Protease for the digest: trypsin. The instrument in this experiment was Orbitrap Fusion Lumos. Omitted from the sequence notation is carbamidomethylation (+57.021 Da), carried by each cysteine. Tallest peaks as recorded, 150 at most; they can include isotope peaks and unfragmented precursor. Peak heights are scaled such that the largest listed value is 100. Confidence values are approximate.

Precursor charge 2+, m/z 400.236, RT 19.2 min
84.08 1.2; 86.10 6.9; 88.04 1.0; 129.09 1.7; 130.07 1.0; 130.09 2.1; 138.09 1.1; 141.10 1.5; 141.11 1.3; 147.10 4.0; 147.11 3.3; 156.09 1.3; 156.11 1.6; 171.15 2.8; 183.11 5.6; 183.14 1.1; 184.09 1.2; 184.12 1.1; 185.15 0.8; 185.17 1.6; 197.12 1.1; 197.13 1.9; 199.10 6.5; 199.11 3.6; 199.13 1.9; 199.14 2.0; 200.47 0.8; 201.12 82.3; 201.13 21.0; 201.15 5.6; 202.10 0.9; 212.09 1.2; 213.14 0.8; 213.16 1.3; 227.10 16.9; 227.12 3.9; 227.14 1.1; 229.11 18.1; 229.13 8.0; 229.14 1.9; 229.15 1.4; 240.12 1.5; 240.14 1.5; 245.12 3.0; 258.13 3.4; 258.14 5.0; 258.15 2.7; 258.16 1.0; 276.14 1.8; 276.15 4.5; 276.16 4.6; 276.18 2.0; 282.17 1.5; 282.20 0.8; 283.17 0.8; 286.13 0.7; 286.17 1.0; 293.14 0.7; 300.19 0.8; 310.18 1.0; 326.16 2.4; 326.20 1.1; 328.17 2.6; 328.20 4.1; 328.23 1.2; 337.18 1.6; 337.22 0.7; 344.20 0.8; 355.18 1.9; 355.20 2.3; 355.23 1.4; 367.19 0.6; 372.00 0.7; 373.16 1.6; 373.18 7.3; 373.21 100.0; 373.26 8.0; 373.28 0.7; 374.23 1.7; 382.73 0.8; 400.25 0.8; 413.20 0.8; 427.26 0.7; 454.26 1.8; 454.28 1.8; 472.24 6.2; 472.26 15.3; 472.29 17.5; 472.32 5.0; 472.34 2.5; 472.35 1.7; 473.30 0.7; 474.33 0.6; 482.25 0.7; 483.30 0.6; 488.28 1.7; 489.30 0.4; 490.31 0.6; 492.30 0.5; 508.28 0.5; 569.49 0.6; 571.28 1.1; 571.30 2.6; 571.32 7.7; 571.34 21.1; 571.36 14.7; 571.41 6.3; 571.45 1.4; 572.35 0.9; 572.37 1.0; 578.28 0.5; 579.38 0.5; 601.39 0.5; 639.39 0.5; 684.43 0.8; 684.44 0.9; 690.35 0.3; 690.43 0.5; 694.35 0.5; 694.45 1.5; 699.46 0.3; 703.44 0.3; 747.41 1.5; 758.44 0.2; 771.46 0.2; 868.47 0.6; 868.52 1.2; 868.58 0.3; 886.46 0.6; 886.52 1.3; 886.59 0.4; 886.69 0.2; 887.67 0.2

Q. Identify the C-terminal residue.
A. Lysine (K)

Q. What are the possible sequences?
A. DLVVPEK 0.98

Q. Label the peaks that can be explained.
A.
* 147.11 = y1
* 276.16 = y2
* 373.21 = y3
* 472.29 = y4
* 571.34 = y5
* 286.17 = y5^2
* 684.43 = y6
* 229.11 = b2
* 328.20 = b3
* 427.26 = b4
* 130.09 = y1-17
* 258.14 = y2-18
* 355.20 = y3-18
* 454.26 = y4-18
* 310.18 = b3-18
* 88.04 = a1
* 201.12 = a2
* 300.19 = a3
* 185.17 = int. LV-28
* 197.13 = int. VP
* 199.14 = int. VV
* 213.16 = int. LV
* 84.08 = immonium K-17
* 86.10 = immonium L/I

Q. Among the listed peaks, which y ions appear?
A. y1, y2, y3, y4, y5 and y6.

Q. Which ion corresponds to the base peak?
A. mz=373.21; ion=y3; description=the last 3 residues (PEK), charge 1+

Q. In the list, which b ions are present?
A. b2, b3 and b4.

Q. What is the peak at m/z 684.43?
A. What appears at m/z 684.43 is y6, namely the last 6 residues (LVVPEK), charge 1+.